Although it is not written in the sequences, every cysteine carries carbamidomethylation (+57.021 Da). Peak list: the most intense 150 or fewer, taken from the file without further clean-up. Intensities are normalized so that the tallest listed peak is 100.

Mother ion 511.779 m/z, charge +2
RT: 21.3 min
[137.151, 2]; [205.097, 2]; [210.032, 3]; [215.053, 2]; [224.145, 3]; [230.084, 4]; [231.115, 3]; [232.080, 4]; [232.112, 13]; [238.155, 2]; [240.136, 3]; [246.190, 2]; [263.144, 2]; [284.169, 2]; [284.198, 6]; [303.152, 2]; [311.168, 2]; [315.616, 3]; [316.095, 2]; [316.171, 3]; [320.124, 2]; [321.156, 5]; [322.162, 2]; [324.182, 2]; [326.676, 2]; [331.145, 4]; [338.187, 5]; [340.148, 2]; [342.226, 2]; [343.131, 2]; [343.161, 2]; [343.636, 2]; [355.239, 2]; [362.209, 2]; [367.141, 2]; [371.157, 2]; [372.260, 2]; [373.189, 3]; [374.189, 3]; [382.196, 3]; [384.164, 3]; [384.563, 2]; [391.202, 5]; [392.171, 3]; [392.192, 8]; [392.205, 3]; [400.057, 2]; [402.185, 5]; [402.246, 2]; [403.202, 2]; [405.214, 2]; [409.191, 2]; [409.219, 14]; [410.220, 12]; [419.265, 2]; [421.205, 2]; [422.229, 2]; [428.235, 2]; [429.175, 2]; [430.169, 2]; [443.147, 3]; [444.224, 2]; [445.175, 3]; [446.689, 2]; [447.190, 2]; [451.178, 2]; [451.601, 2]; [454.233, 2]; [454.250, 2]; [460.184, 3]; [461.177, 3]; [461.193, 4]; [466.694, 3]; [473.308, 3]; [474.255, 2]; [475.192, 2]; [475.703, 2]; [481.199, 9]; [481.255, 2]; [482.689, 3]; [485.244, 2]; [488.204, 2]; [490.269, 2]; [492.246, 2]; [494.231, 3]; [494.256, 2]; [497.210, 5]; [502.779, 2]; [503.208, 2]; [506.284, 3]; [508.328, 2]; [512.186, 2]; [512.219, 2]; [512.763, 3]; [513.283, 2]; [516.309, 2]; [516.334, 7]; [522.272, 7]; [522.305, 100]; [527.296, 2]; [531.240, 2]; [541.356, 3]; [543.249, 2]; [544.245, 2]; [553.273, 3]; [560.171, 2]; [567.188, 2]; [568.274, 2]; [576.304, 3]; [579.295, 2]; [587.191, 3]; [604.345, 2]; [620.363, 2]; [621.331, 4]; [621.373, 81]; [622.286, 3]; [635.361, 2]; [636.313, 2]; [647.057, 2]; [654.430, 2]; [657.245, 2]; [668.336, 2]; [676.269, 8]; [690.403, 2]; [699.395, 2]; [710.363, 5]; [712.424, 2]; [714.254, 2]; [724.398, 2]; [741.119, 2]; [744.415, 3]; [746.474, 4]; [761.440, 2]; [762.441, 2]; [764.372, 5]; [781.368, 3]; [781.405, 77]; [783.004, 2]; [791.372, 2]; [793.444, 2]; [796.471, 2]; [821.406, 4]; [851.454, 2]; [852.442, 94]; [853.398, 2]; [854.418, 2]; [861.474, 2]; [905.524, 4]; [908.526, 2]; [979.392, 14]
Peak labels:
  338.19 y2 +YR
  409.22 y3 +A
  522.31 y4 +L
  621.37 y5 +V
  781.41 y6 +C
  391.20 y6++
  852.44 y7 +A
  402.19 b4
  321.16 y2-NH3
  392.19 y3-NH3
  604.35 y5-NH3
  764.37 y6-NH3
  374.19 a4
  502.78 p-H2O++
  284.20 int. VLA
  331.15 int. ACV
  373.19 int. CVL
  322.16 y2-NH3 iso1
Interpretation: GLACVLAYR, probability 99%
Observed mass: 1021.543 Da

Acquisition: Peptides were generated by digestion with trypsin. Run on timsTOF Pro.